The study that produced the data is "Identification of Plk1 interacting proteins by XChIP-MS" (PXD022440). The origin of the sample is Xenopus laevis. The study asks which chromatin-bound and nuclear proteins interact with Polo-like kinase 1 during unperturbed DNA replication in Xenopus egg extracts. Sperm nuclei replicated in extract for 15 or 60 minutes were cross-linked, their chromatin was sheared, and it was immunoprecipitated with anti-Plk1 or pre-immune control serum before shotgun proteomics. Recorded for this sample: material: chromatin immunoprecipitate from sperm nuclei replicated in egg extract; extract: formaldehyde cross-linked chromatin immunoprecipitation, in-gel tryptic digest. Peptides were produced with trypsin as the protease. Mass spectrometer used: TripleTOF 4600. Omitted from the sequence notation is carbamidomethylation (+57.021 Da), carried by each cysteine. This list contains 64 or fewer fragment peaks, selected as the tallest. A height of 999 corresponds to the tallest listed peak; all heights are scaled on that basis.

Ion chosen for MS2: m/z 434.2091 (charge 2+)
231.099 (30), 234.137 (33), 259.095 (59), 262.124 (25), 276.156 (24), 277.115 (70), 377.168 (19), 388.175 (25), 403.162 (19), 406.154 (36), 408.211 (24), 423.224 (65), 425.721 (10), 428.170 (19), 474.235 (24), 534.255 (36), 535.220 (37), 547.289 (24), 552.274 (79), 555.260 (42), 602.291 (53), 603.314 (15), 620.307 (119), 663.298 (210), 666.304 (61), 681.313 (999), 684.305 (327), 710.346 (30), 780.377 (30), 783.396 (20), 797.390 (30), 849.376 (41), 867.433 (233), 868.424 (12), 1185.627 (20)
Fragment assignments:
  231.099 internal EE-CO
  259.095 internal EE
  276.156 y2
  423.224 y3
  534.255 y4-H2O
  552.274 y4
  663.298 y5-H2O
  681.313 y5
  780.377 y6
Peptide: SVEEFEK 0.99
Modified residues: none | Chemical formula: C38H58N8O15 | Precursor mass error: +1.7 ppm | Matched intensity: 53% | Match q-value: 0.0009 | Taxon: Xenopus laevis | Residues whose order the peaks leave open: E6-K7